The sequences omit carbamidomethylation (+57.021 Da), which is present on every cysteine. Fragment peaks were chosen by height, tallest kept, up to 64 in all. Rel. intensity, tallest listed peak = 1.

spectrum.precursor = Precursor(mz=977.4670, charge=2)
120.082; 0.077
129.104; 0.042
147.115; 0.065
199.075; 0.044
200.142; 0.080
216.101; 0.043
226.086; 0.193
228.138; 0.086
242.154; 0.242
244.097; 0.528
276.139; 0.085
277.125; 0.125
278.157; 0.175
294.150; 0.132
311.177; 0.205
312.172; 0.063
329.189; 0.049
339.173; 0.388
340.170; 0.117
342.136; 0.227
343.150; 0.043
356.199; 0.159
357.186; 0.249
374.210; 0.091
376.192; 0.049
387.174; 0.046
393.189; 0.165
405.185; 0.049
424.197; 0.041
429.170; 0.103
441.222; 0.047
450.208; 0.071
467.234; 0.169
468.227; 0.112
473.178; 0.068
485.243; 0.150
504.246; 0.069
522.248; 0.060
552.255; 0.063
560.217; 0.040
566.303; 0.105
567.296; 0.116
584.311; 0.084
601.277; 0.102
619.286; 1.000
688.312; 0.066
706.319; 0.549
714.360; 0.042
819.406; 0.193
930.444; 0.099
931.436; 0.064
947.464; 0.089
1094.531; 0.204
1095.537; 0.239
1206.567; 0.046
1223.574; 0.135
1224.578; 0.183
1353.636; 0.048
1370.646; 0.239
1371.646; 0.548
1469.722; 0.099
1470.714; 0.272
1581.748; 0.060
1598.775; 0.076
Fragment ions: 147.115 -> y1 +K, 278.157 -> y2 +M, 393.189 -> y3 +D, 619.286 -> y5 +PE, 706.319 -> y6 +S, 819.406 -> y7 +L, 947.464 -> y8 +Q, 1094.531 -> y9 +F, 1223.574 -> y10 +E, 1370.646 -> y11 +F, 1469.722 -> y12 +V, 244.097 -> b2 +EN, 357.186 -> b3 +L, 485.243 -> b4 +Q, 584.311 -> b5 +V, 129.104 -> y1-H2O, 601.277 -> y5-H2O, 688.312 -> y6-H2O, 930.444 -> y8-NH3, 1206.567 -> y10-NH3, 1353.636 -> y11-NH3, 226.086 -> b2-H2O, 339.173 -> b3-H2O, 467.234 -> b4-H2O, 566.303 -> b5-H2O, 714.360 -> b6-NH3, 216.101 -> a2, 329.189 -> a3, 200.142 -> NL-CO internal, 228.138 -> NL internal, 242.154 -> LQ internal, 276.139 -> FQ internal, 277.125 -> FE internal, 342.136 -> PED internal, 356.199 -> NLQ internal, 376.192 -> VFE internal, 387.174 -> EFQ-H2O internal, 405.185 -> EFQ internal, 424.197 -> FEF internal, 429.170 -> SPED internal, 473.178 -> PEDM internal, 552.255 -> FEFQ internal, 120.082 -> Imm-F, 1095.537 -> y9 13C, 1224.578 -> y10 13C
Peptide candidates:
#1 ENLQVFEFQLSPEDMK	very strong
Modifications: none
Error: +0.2 ppm
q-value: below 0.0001

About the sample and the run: The sample was taken from Mus musculus. Recorded for this sample: material: liver; extract: carbamyl-lysine peptide immunoenrichment. Protease used: trypsin. The spectra come from Orbitrap Fusion Lumos, and fragmentation was by HCD.